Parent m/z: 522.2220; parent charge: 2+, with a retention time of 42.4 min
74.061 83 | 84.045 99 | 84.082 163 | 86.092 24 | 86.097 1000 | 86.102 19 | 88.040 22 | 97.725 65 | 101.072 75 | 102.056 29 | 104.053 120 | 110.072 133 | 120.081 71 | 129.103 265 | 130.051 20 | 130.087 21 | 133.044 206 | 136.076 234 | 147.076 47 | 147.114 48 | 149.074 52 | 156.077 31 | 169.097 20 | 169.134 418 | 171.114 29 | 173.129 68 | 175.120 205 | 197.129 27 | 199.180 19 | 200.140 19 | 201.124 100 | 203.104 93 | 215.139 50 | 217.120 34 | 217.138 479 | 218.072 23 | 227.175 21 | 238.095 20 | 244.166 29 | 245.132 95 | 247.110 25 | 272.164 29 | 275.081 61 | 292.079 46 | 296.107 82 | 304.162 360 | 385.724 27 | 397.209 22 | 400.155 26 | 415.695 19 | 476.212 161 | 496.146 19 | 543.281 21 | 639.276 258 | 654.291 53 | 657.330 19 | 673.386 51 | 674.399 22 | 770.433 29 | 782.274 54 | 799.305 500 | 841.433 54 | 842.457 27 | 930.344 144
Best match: IMC[+57.0215]YGDER 99%
Calculated mass: 1042.4212 Da; Mass error: +7.9 ppm; Explained intensity: 60%; Backbone bonds with an ion: 6 of 7; Protein's organism: Nematostella vectensis
Assignments: imm E-H2O = 84.045 | imm L/I = 86.097 | imm D = 88.040 | imm E = 102.056 | imm M = 104.053 | imm C(cam) = 133.044 | imm Y = 136.076 | y1 = 175.120 | a2 = 217.138 | b2 = 245.132 | MC[+57.0215] internal = 292.079 | y2 = 304.162 | y6++ = 400.155 | y4 = 476.212 | y5 = 639.276 | y6-NH3 = 782.274 | y6 = 799.305 | y7 = 930.344

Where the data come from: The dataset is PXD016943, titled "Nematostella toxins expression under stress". Sampled organism(s): Nematostella vectensis. Enzyme used for proteolysis: trypsin. Note that the data were acquired on Q Exactive with HCD fragmentation.